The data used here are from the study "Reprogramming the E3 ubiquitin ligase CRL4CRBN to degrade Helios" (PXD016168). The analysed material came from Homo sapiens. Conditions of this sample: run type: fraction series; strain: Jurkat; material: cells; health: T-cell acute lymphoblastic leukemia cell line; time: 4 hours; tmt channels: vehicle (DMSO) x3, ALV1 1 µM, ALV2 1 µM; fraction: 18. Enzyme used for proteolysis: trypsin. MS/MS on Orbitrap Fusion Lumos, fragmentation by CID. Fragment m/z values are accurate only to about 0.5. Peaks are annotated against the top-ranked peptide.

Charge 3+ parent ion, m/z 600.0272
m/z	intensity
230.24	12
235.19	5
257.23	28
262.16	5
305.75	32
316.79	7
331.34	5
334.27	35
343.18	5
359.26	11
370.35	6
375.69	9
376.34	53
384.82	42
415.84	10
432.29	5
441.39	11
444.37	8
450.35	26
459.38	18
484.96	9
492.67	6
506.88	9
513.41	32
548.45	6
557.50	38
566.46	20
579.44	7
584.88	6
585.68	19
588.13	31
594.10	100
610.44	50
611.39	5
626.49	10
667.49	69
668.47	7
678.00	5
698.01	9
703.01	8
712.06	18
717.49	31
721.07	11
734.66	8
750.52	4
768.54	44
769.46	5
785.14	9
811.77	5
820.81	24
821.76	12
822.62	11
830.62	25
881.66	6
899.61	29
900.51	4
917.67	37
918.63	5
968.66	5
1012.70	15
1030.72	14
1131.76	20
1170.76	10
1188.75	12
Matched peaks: {"257.23": "y2++", "305.75": "y3++", "331.34": "b1", "334.27": "y4++", "359.26": "y1-NH3 or b4++", "376.34": "y1", "384.82": "y5++", "415.84": "b5++", "441.39": "y6++", "444.37": "b2", "450.35": "b6-H2O++", "459.38": "b6++", "484.96": "y7++", "506.88": "b7-H2O++", "513.41": "y2", "557.50": "b3", "566.46": "b8++", "594.10": "precursor-H2O+++", "610.44": "y3", "611.39": "y3 isotope", "667.49": "y4", "668.47": "y4 isotope", "678.00": "y10++", "703.01": "b11-H2O++", "712.06": "b11++", "717.49": "b4", "734.66": "y11++", "750.52": "y5-H2O", "768.54": "y5", "769.46": "y5 isotope", "830.62": "b5", "881.66": "y6", "899.61": "b6-H2O", "900.51": "b6-H2O isotope", "917.67": "b6", "918.63": "b6 isotope", "968.66": "y7", "1012.70": "b7-H2O", "1030.72": "b7", "1131.76": "b8", "1170.76": "b9-H2O", "1188.75": "b9"}
Proposed sequence: (tmt)-TLLC(cam)LSLTGPHK(tmt) [99%]
Elemental formula: C75[13C]8H142N18[15N]2O21S | Calculated monoisotopic mass: 1797.0588 Da | Explained intensity: 81% | Backbone bonds with an ion: 11 of 11 | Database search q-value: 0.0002 | From protein: Protein RRP5 homolog (PDCD11, Q14690) | Position in protein: 1215-1226 | Protein's organism: Homo sapiens | Neutral mass: 1797.060 Da